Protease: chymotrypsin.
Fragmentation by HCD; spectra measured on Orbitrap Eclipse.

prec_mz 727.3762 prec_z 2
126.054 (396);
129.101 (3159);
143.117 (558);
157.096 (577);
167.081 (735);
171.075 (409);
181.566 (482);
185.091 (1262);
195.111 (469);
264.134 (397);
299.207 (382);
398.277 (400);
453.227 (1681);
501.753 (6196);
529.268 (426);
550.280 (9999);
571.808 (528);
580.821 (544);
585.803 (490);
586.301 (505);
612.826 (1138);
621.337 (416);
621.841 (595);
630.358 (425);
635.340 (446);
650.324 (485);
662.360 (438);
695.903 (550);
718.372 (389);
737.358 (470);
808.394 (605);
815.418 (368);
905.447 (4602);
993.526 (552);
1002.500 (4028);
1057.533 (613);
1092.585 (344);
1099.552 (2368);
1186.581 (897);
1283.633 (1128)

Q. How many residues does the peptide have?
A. Residues: 14.

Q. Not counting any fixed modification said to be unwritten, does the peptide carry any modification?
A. None.

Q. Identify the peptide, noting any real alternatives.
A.
#1 AVPSPPPASPRSQY | 99%

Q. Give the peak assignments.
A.
650.32 y5
737.36 y6 +S
808.39 y7 +A
905.45 y8 +P
453.23 y8++
1002.50 y9 +P
501.75 y9++
1099.55 y10 +P
550.28 y10++
1186.58 y11 +S
1283.63 y12 +P
143.12 a2
718.37 precursor-H2O++
157.10 int. PS-CO
167.08 int. PS-H2O
185.09 int. PS
195.11 int. PP

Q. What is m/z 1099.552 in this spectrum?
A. That peak, m/z 1099.552, is y10: the last 10 residues (PPPASPRSQY), charge 1+.

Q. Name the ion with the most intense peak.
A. The ion at m/z 550.280 is y10++, corresponding to the last 10 residues (PPPASPRSQY), charge 2+.